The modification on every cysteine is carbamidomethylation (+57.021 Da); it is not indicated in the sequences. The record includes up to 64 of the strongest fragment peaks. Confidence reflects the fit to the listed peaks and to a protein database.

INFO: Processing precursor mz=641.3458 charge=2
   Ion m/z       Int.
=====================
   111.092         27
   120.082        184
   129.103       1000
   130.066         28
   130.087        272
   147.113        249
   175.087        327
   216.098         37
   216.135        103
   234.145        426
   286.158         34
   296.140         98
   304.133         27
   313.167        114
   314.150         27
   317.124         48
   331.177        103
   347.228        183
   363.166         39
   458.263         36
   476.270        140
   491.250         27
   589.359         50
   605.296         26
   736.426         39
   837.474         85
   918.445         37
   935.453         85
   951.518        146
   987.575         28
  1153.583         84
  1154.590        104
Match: KW[+15.9949]NTFIELSK
Assignment confidence: 90%
PTMs: oxidation on W2
Molecular formula: C60H92N14O17
Theoretical neutral mass: 1280.6765 Da
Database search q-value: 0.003
Source protein: Scleritin (I1VRM5)
Residues: 57-66
Precursor neutral mass: 1280.677 Da
Peak labels: immonium F at 120.08, y1-H2O at 129.10, y1-NH3 at 130.09, y1 at 147.11, int NT at 216.10, y2-H2O at 216.14, y2 at 234.15, b2-H2O at 313.17, b2-NH3 at 314.15, int W[+15.9949]N at 317.12, b2 at 331.18, y3 at 347.23, int NTF at 363.17, y4-H2O at 458.26, y4 at 476.27, int TFIE at 491.25, y5 at 589.36, y6 at 736.43, y7 at 837.47, b7-NH3 at 918.45, y8 at 951.52, y9 at 1153.58, y9+i at 1154.59

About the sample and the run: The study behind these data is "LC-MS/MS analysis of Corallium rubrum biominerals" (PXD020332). The material is from Corallium rubrum. Experimental condition: material: sclerites; extract: insoluble organic matrix (acetic acid insoluble); setting: aquarium-cultured colonies, 18 °C seawater. The peptides come from proteins digested with trypsin. Note that the instrument was Q Exactive HF.